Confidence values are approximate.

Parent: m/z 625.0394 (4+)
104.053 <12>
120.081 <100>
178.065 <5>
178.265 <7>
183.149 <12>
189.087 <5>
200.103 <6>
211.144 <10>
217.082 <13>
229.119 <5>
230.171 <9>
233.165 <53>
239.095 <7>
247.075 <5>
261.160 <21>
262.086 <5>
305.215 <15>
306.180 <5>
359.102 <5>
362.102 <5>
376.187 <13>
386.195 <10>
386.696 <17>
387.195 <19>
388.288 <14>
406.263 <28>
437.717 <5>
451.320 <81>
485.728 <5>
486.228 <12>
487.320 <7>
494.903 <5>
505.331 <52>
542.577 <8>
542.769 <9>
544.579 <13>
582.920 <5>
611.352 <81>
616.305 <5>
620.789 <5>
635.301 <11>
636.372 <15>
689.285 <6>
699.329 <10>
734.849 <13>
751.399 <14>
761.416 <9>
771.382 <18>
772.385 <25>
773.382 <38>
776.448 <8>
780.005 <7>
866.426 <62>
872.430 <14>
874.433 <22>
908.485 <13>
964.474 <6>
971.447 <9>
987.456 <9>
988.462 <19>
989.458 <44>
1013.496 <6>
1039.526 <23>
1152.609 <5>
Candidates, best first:
  [TMTpro]-TVMDDFAQFLDTC[Carbamidomethyl]C[Carbamidomethyl]K[TMTpro], carrying a calcium ion in place of two protons (+37.947 Da) at an undetermined site - 90%
Protein: Albumin (Alb, P07724); Species: Mus musculus
Assignments:
451.320 → y1
611.352 → y2
306.180 → y2++
771.382 → y3
386.195 → y3++
872.430 → y4
406.263 → b1
505.331 → b2
636.372 → b3
751.399 → b4
866.426 → b5
1013.496 → b6
487.320 → b2-H2O
620.789 → precursor-NH3++++
200.103 → AQ internal
233.165 → FL-CO internal
247.075 → MD internal
261.160 → FL internal
262.086 → TC[Carbamidomethyl] internal
362.102 → MDD internal
104.053 → Imm-M
120.081 → Imm-F
305.215 → cleaved tag

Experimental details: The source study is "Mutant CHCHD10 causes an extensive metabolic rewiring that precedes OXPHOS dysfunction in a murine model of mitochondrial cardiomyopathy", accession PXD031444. The sample derives from Mus musculus. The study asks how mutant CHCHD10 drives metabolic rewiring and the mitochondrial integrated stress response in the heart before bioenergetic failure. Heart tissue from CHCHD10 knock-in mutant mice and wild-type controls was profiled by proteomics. Recorded for this sample: material: heart. The peptides result from digestion with trypsin. Instrument: Orbitrap Fusion Lumos, HCD.